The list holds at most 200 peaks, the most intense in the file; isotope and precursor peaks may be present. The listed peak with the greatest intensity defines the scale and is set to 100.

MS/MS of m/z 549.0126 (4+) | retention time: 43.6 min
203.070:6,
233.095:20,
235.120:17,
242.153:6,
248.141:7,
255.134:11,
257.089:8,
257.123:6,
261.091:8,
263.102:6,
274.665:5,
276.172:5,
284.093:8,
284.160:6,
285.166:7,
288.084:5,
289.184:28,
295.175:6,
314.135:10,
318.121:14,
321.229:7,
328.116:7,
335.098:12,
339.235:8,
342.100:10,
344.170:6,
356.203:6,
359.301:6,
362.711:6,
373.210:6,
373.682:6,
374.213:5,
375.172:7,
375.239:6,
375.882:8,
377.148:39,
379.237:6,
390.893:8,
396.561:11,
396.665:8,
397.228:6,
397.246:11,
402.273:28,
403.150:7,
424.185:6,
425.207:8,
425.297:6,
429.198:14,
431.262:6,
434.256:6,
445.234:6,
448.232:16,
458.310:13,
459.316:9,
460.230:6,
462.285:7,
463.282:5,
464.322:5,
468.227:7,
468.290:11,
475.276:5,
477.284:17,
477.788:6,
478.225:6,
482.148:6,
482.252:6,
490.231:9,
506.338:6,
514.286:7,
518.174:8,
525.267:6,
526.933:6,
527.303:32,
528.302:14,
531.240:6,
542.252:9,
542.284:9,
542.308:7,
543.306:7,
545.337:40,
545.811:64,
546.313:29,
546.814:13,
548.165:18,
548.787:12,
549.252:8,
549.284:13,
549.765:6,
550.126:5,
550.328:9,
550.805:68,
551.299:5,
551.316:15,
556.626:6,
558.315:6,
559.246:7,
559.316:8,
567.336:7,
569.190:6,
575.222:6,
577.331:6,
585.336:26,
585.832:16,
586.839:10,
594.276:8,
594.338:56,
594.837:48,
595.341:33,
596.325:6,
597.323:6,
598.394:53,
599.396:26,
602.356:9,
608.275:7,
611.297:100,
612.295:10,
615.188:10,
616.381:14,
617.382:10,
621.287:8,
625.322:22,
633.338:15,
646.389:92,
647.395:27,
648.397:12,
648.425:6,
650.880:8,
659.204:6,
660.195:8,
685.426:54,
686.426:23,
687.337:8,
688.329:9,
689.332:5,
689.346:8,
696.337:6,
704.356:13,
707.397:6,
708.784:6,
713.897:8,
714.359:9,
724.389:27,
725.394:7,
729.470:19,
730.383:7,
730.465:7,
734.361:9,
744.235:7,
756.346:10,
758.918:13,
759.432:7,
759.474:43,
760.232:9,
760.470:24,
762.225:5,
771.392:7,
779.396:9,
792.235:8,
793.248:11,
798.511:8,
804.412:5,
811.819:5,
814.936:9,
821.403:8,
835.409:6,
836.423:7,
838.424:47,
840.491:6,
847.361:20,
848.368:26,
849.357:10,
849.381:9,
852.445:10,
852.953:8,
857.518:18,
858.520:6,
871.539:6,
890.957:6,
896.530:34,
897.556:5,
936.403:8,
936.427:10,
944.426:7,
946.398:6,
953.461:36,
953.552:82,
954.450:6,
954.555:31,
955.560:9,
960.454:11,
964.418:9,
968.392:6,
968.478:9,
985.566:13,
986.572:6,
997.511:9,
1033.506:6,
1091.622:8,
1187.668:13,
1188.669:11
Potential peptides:
* MEDDGEDTIPHGHITSLAVR, 99%
Monoisotopic mass: 2192.0168 Da; Precursor error: +2.0 ppm; Explained intensity: 32%; Measured neutral mass: 2192.021 Da; Order taken from the database: M1-E2, D3-E6, L17-R20
Ion assignments: y4 (458.310), y5 +S (545.337), y6 +T (646.389), y7 +I (759.474), y8 +H (896.530), y9 +G (953.552), y9(2+) (477.284), y10(2+) +H (545.811), y11 +P (1187.668), y11(2+) (594.338), y11(3+) (396.561), y12(2+) +I (650.880), y12(3+) (434.256), y14(2+) +DT (758.918), b2 +ME (261.091), b7 (792.235), y11-H2O(2+) (585.336), b6-H2O (659.204), b13-H2O(2+) (708.784), a2 (233.095), DDG internal (288.084), TSLA internal (373.210), GEDT internal (403.150), PHGH internal (429.198), HGHI internal (445.234), PHGHI internal (542.284), y4 isotope (459.316), y9(2+) isotope (477.788), y10(2+) isotope (546.313), y10(2+) 2nd isotope (546.814), y11-H2O(2+) isotope (585.832), y11(2+) isotope (594.837), y11(2+) 2nd isotope (595.341), y6 isotope (647.395), y6 2nd isotope (648.397), y9 isotope (954.555), y9 2nd isotope (955.560), y11 isotope (1188.669)

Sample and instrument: Organism of origin: Adineta vaga. Bdelloid rotifer Adineta vaga was exposed to X-ray radiation and its soluble proteome was compared with non-irradiated animals at several times after irradiation. The aim was to find proteins induced by ionizing radiation, such as a horizontally acquired DNA ligase. The sample: material: whole animal soluble protein extract. The peptides result from digestion with trypsin. The data come from timsTOF Pro.